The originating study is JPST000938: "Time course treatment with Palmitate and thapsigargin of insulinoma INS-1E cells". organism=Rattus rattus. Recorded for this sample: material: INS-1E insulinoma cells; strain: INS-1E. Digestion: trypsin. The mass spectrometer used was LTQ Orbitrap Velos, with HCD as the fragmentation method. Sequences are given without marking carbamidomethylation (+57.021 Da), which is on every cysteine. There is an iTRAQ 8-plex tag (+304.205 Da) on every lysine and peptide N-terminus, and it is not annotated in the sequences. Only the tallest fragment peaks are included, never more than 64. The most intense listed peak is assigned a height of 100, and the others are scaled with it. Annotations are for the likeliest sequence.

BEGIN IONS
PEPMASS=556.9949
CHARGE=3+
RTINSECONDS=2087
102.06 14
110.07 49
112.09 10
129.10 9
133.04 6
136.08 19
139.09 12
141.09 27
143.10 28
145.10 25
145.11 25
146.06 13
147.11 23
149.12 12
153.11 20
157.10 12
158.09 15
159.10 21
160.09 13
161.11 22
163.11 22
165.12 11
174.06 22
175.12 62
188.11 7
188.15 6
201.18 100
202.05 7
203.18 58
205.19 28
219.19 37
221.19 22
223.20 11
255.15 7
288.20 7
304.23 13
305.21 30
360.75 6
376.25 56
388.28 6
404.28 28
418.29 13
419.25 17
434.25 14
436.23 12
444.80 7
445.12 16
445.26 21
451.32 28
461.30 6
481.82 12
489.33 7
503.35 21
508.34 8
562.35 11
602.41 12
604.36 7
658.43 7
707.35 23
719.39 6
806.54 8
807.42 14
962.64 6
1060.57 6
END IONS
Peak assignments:
y1: 175.12
y2: 288.20
y3 2+: 360.75
y5: 962.64
y5 2+: 481.82
b1: 376.25
b4: 707.35
y1-NH3: 158.09
immonium E: 102.06
immonium R-NH3: 112.09
intact tag: 305.21
Peptide call: ASEDLEKLR
Chance of being right: 0.99
Molecular formula: C58[13C]14H125N19[15N]2O23
Explained intensity: 20%
Bond coverage: 5 of 8